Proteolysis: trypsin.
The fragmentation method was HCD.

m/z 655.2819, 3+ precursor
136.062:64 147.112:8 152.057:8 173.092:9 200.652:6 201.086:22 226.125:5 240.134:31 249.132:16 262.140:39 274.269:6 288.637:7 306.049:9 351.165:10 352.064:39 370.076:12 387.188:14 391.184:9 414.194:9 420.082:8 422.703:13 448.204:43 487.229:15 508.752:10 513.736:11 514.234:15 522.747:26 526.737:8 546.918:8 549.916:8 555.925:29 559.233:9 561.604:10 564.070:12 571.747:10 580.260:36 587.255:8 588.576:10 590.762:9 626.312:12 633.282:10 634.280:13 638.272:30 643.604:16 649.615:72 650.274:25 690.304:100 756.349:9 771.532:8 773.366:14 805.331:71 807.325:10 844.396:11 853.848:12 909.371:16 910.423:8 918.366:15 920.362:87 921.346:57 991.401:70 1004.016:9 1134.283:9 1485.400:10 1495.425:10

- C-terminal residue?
  K, that is, lysine.

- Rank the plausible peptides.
  KEEKEEAEADDGGQGEDK
Confidence in the match: 99%

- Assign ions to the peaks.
  147.112 is y1; 173.092 is int. EA-CO; 201.086 is int. EA; 240.134 is b2-H2O; 262.140 is y2; 288.637 is y5²⁺; 387.188 is b3; 391.184 is y3; 414.194 is b7-NH3²⁺; 422.703 is b7²⁺; 448.204 is y4; 487.229 is b8²⁺; 513.736 is b9-H2O²⁺; 514.234 is b9-NH3²⁺; 522.747 is b9²⁺; 559.233 is y5-NH3; 571.747 is b10-NH3²⁺; 580.260 is b10²⁺; 626.312 is b5-H2O; 633.282 is y6; 649.615 is prec-NH3³⁺; 690.304 is y7; 756.349 is b6-NH3; 773.366 is b6; 805.331 is y8; 844.396 is b7; 853.848 is y16²⁺; 909.371 is b17²⁺; 918.366 is y17²⁺; 920.362 is y9; 991.401 is y10

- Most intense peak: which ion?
  Identity of m/z 690.304: y7 - the last 7 residues (GGQGEDK), charge 1+.

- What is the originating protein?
  Midasin (MDN1, Q9NU22), residues 4831 to 4848.